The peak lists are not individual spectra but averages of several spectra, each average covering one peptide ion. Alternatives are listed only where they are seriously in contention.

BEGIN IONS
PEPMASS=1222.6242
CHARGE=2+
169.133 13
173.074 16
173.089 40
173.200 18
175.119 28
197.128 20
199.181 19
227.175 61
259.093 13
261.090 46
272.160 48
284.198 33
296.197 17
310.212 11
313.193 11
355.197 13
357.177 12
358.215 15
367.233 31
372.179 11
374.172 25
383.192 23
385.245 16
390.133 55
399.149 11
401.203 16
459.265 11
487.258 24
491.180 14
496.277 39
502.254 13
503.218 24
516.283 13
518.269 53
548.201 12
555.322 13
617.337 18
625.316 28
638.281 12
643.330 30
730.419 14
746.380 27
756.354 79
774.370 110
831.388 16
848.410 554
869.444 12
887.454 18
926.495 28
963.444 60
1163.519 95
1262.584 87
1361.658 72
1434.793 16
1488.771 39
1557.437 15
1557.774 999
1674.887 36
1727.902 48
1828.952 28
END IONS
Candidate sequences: {"LLMEETGIPVVVAEDPLTC(+57.02)V(+31.99)AR": "99%"}
Modified residues: carbamidomethylation on C19 and dioxidation on V20
Chemical formula: C105H178N26O36S2
Calculated monoisotopic mass: 2443.2338 Da
Backbone bonds with an ion: 14 of 21
Order not shown by the fragments: P9-V10, A13-E14, P16-L17, T18-A21
Explained peaks: {"internal PV-28": 169.133, "y_1": 175.119, "internal PV": 197.128, "a_2": 199.181, "b_2": 227.175, "internal EE": 259.093, "internal ME": 261.090, "internal TGI": 272.160, "internal PVV": 296.197, "internal IPV": 310.212, "b_3": 358.215, "internal GIPV": 367.233, "internal LME": 374.172, "internal MEE": 390.133, "internal ETGI": 401.203, "a_4": 459.265, "b_4": 487.258, "internal MEET": 491.180, "internal LMEE": 503.218, "y_5": 638.281, "a_7": 746.380, "b_7-18": 756.354, "b_7": 774.370, "y_7-17": 831.388, "y_7": 848.410, "b_8-18": 869.444, "b_8": 887.454, "y_8": 963.444, "y_10": 1163.519, "y_11": 1262.584, "y_12": 1361.658, "y_14": 1557.774, "y_16": 1727.902, "y_17": 1828.952}

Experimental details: Taxon: Escherichia coli. Fragmented using HCD.